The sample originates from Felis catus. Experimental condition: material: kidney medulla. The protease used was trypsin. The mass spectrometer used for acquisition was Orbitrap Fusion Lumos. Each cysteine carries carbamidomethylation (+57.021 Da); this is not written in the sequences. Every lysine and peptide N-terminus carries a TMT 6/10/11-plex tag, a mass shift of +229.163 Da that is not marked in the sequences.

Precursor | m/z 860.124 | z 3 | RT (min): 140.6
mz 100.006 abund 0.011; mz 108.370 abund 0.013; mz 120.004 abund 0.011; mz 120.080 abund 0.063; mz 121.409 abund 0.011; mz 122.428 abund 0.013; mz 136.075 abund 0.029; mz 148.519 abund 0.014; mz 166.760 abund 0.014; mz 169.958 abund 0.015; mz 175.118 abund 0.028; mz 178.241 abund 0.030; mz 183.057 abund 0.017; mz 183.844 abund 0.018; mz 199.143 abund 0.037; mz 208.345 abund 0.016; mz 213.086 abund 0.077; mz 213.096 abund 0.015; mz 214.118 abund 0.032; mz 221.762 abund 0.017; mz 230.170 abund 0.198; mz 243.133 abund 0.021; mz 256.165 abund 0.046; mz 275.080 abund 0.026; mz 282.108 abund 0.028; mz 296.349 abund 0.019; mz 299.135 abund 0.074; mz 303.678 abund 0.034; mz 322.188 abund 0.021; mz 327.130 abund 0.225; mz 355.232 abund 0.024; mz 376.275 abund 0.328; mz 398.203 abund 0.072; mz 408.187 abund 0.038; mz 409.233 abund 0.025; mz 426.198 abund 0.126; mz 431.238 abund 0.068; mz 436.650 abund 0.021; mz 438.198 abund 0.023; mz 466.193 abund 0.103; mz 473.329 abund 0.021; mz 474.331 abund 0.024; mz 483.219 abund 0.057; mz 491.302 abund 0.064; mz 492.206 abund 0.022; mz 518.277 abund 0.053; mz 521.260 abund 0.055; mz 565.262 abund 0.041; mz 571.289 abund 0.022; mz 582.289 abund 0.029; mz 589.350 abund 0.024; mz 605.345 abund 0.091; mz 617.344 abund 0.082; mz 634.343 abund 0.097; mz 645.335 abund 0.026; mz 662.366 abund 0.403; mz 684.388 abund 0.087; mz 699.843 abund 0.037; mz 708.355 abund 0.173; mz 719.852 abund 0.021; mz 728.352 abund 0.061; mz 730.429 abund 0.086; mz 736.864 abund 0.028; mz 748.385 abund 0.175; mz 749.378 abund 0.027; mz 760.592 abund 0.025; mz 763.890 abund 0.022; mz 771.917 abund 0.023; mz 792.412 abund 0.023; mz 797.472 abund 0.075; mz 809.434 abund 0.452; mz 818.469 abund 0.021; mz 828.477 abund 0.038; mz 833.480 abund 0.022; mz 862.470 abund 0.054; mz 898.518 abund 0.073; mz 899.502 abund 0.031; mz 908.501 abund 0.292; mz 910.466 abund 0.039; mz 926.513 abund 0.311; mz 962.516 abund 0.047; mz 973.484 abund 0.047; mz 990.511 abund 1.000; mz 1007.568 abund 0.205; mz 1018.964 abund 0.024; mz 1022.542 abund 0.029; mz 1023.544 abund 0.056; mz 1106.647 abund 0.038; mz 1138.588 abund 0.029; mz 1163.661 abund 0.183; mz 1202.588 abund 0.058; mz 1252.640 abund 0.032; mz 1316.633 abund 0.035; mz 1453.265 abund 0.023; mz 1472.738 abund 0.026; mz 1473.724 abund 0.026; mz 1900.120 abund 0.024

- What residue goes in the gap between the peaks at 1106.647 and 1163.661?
  It works out to 57.014, which fits glycine (G) (residue mass 57.021).

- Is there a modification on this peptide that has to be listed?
  Yes. Mods: oxidation on M2.

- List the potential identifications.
    GM(ox)SLNLEPDNVGVVVFGNDK 0.99

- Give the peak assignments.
  376.275 = y1, 491.302 = y2, 605.345 = y3, 662.366 = y4, 809.434 = y5, 908.501 = y6, 1007.568 = y7, 1106.647 = y8, 1163.661 = y9, 521.260 = b3, 634.343 = b4, 748.385 = b5, 990.511 = b7, 1202.588 = b9, 1316.633 = b10, 645.335 = y4-17, 792.412 = y5-17, 684.388 = b5-64, 797.472 = b6-64, 926.513 = b7-64, 973.484 = b7-17, 1138.588 = b9-64, 1252.640 = b10-64, 962.516 = a7, 199.143 = int VV, 213.086 = int PD, 214.118 = int NV, 243.133 = int LE, 256.165 = int VGV, 327.130 = int PDN, 355.232 = int VGVV, 426.198 = int PDNV, 483.219 = int PDNVG, 582.289 = int PDNVGV, 120.080 = F immonium, 230.170 = tag ion

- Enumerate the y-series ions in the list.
  y1, y2, y3, y4, y5, y6, y7, y8 and y9.

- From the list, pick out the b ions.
  b3, b4, b5, b7, b9 and b10.

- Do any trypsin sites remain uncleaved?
  Count: 0.

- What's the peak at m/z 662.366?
  m/z 662.366 is labelled y4, which refers to the last 4 residues (GNDK), charge 1+.